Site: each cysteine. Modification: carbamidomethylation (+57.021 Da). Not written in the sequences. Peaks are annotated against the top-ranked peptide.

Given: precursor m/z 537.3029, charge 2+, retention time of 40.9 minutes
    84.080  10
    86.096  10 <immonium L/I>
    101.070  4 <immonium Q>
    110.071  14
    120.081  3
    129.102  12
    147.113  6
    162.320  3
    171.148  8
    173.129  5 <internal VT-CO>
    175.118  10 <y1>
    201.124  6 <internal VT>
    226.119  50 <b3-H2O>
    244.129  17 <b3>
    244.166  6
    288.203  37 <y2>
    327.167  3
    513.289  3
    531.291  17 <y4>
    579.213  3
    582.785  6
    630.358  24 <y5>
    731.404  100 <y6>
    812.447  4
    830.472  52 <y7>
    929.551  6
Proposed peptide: GSVVTVQDIR
Probability: 99%
PTMs: none
Formula: C45H80N14O16
Matched intensity: 79%
Bonds covered: 6 of 9
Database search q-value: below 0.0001
Organism: Toxoplasma gondii
Stretches of unproven order: G1-V3, Q7-D8

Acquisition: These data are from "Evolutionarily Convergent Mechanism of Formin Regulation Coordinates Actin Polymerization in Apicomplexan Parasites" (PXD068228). The analysed material came from Toxoplasma gondii ME49. Conditions of this sample: strain: ME49; extract: in-gel tryptic digest. Protein digestion was performed with trypsin. The instrument in this experiment was Orbitrap Eclipse.